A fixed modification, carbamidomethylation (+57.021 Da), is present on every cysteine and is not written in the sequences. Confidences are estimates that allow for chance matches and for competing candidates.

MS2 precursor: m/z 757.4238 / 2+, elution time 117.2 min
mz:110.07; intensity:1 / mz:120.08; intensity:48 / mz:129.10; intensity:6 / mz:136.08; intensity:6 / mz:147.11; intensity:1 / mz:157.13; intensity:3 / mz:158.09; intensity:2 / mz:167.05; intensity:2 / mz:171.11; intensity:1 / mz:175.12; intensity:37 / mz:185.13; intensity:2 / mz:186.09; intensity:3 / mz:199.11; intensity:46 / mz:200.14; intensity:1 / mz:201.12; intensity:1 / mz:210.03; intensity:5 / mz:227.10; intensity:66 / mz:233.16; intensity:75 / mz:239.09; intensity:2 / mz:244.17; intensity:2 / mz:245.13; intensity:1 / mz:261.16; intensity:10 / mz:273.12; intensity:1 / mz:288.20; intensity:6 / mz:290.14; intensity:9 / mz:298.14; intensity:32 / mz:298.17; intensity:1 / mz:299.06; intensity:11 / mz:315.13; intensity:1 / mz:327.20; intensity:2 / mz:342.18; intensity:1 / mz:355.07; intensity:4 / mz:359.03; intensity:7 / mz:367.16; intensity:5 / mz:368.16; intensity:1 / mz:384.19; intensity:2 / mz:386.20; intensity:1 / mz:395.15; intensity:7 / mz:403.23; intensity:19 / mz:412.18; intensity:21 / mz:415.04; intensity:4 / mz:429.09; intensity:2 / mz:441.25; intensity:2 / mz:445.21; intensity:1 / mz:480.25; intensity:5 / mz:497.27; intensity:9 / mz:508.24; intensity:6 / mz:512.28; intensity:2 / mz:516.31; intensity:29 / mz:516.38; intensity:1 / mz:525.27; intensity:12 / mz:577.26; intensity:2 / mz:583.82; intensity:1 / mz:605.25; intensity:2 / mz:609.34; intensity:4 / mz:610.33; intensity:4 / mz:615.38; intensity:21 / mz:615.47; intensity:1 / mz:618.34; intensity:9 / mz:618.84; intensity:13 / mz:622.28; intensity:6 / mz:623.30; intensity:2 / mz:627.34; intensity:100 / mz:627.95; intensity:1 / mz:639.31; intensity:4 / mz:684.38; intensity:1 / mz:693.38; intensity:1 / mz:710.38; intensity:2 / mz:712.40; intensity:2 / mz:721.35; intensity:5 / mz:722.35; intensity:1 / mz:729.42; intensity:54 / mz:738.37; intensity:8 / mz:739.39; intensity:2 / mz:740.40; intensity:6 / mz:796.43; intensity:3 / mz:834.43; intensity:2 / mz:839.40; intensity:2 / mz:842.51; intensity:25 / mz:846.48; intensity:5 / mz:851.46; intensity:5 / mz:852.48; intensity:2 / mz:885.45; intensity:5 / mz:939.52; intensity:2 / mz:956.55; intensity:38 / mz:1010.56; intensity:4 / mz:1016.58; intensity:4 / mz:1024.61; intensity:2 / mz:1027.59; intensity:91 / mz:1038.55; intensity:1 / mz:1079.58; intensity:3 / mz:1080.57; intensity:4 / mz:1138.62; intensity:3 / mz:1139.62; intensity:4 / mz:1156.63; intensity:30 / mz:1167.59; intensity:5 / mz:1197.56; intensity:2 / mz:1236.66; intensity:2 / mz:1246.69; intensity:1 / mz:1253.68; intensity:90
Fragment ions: 120.08 imm F; 158.09 y1-NH3; 175.12 y1; 186.09 int AN; 199.11 int PE-CO; 227.10 int PE; 233.16 a2; 261.16 b2; 273.12 y2-NH3; 290.14 y2; 298.14 int PEA; 315.13 int EAN; 327.20 int LNV; 386.20 y3-NH3; 403.23 y3; 412.18 int PEAN; 441.25 int NLNV; 516.31 y4; 525.27 int PEANL; 615.38 y5; 618.34 y11-H2O^2; 618.84 y11-NH3^2; 627.34 y11^2; 712.40 y6-NH3; 729.42 y6; 842.51 y7; 939.52 y8-NH3; 956.55 y8; 1010.56 y9-NH3; 1027.59 y9; 1138.62 y10-H2O; 1139.62 y10-H2O M+1; 1156.63 y10; 1236.66 y11-NH3; 1253.68 y11
Top hit: FIPEANLNVILDR, probability 99%
Modified residues: none
Precursor mass error: +2.0 ppm
Intensity explained: 81%
Backbone bonds with an ion: 11 of 12
Protein match: Aspartate--tRNA(Asp/Asn) ligase (aspS, Q51422)
Protein's organism: Pseudomonas aeruginosa
Measured neutral mass: 1512.833 Da

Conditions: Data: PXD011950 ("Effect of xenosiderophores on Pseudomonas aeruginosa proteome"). In terms of species, the sample is from Pseudomonas aeruginosa PAO1. Experimental condition: strain: PAO1; material: cell lysate; medium: iron-starvation medium. The digest was prepared with trypsin. Instrument for these spectra: Q Exactive.